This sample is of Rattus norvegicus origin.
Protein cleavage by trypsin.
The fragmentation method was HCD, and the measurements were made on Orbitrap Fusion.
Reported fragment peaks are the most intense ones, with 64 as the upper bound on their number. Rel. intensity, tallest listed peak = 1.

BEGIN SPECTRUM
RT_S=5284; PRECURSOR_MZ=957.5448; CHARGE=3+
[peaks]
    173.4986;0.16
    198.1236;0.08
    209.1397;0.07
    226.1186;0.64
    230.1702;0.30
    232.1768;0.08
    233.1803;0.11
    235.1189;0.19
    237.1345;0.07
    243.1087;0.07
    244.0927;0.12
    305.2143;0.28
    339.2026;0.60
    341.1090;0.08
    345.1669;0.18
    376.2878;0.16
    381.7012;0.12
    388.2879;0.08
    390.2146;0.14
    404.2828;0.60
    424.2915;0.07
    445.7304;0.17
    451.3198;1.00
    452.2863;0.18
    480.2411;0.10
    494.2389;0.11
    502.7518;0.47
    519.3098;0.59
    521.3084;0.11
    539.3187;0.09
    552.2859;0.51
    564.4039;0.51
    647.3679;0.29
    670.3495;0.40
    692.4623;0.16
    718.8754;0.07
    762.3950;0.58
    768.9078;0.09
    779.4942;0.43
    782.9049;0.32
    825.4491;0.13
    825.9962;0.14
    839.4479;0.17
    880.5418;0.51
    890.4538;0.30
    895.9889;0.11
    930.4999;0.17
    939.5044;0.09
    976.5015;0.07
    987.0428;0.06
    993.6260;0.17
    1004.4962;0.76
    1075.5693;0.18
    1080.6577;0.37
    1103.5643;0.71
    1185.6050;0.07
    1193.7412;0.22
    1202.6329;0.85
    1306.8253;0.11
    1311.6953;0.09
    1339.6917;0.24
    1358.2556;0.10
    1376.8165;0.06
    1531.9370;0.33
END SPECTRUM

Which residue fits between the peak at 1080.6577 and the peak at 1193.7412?
Difference 113.0835, in line with leucine or isoleucine (L/I) (residue mass 113.0841).

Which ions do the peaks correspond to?
internal-PQ-CO at 198.1236 | internal-VH-CO at 209.1397 | internal-PQ at 226.1186 | internal-HP at 235.1189 | internal-VH at 237.1345 | internal-QN at 243.1087 | internal-DQ at 244.0927 | intact tag at 305.2143 | internal-PQL at 339.2026 | a1 at 376.2878 | b1 at 404.2828 | y1 at 451.3198 | internal-PQLL at 452.2863 | b2 at 519.3098 | internal-PQLLS at 539.3187 | y2 at 564.4039 | b3 at 647.3679 | b9^2 at 670.3495 | y3 at 692.4623 | b10^2 at 718.8754 | b4 at 762.3950 | y4 at 779.4942 | b11^2 at 782.9049 | y12-H2O^2 at 825.9962 | b12^2 at 839.4479 | y5 at 880.5418 | b5 at 890.4538 | b13^2 at 895.9889 | b14-H2O^2 at 930.4999 | b14^2 at 939.5044 | a6 at 976.5015 | b15-H2O^2 at 987.0428 | y6 at 993.6260 | b6 at 1004.4962 | a7 at 1075.5693 | y7 at 1080.6577 | b7 at 1103.5643 | b8-NH3 at 1185.6050 | y8 at 1193.7412 | b8 at 1202.6329 | y9 at 1306.8253 | a9 at 1311.6953 | b9 at 1339.6917 | y11 at 1531.9370

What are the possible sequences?
- [TMTpro]-VDQDQNVVHPQLLSLTSQLK[TMTpro]	99%

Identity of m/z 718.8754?
The ion b10^2 gives the peak at m/z 718.8754; it corresponds to the first 10 residues (VDQDQNVVHP), charge 2+.

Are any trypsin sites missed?
No missed cleavages.

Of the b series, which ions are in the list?
b1, b2, b3, b4, b5, b6, b7, b8, b9, b10, b11, b12, b13 and b14.

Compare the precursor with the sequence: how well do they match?
Referenced to the computed m/z of 957.5459, the error is -1.1 ppm.